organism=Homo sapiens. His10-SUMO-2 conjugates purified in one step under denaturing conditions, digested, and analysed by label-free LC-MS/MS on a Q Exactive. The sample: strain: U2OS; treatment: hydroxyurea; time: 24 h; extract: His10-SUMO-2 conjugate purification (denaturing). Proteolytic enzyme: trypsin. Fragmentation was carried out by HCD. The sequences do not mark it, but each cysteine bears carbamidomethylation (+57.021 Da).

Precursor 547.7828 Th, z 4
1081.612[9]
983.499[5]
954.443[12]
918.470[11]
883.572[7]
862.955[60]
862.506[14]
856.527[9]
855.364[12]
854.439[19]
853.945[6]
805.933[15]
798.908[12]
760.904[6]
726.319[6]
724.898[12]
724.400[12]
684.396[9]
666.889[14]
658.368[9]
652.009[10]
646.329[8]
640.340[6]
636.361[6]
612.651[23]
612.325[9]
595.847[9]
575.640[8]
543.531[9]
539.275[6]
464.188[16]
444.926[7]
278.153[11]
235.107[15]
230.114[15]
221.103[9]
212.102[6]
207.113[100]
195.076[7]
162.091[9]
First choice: SFTQNYDLLRHERLHMK
Probability: 90%
PTMs: none | Molecular formula: C96H150N30O27S | Calculated monoisotopic mass: 2187.1007 Da | Mass error: +0.6 ppm | Bonds covered: 7 of 16 | Protein match: Zinc finger protein 496 (ZNF496, Q96IT1) | Residues: 561-577 | Species: Homo sapiens | Stretches of unproven order: S1-F2, T3-Q4, L8-E12, R13-H15, M16-K17
Fragment assignments: 278.153 [y2], 684.396 [y5], 666.889 [y10(2+)], 444.926 [y10(3+)], 724.400 [y11(2+)], 805.933 [y12(2+)], 862.955 [y13(2+)], 575.640 [y13(3+)], 652.009 [y15(3+)], 235.107 [b2], 658.368 [y10-NH3(2+)], 853.945 [y13-H2O(2+)], 854.439 [y13-NH3(2+)], 918.470 [y14-NH3(2+)], 207.113 [a2], 543.531 [p-NH3(4+)], 212.102 [internal-TQ-H2O], 230.114 [internal-TQ], 724.898 [y11(2+) isotope]